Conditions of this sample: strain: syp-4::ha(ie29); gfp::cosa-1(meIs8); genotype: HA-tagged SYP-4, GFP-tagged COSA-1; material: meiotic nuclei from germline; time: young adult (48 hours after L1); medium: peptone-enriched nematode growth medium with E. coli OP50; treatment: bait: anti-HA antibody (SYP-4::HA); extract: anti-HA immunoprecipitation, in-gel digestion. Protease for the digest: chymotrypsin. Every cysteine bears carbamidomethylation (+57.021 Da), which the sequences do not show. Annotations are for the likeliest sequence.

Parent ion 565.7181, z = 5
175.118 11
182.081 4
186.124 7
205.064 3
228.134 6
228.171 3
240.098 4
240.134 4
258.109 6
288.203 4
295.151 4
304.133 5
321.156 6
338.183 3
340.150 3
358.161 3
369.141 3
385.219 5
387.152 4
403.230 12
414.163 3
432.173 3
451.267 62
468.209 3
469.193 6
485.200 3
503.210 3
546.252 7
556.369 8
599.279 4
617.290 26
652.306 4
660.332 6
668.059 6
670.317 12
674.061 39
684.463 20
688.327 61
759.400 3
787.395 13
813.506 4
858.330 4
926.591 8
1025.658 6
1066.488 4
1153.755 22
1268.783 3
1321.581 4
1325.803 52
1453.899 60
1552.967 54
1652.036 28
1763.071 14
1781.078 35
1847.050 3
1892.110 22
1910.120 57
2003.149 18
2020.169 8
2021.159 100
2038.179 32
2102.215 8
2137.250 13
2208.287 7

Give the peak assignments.
* 175.118 = y1
* 556.369 = y4
* 684.463 = y5
* 813.506 = y6
* 926.591 = y7
* 1025.658 = y8
* 1153.755 = y9
* 1268.783 = y10
* 1325.803 = y11
* 1453.899 = y12
* 1552.967 = y13
* 1652.036 = y14
* 1781.078 = y15
* 1910.120 = y16
* 2038.179 = y17
* 2137.250 = y18
* 2208.287 = y19
* 186.124 = b2
* 546.252 = b6
* 617.290 = b7
* 688.327 = b8
* 787.395 = b9
* 1763.071 = y15-H2O
* 1892.110 = y16-H2O
* 2020.169 = y17-H2O
* 2021.159 = y17-NH3
* 599.279 = b7-H2O
* 670.317 = b8-H2O
* 660.332 = a8
* 759.400 = a9
* 228.134 = int(VQ)
* 228.171 = int(VK)
* 240.098 = int(QE-H2O)
* 258.109 = int(QE)
* 340.150 = int(EEV-H2O)
* 358.161 = int(EEV)
* 369.141 = int(QEE-H2O)
* 387.152 = int(QEE)

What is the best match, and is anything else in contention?
GKSSEGAAVQEEVVKGDKVIEKPKRR [near certain, 99%]

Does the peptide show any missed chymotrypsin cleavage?
Zero.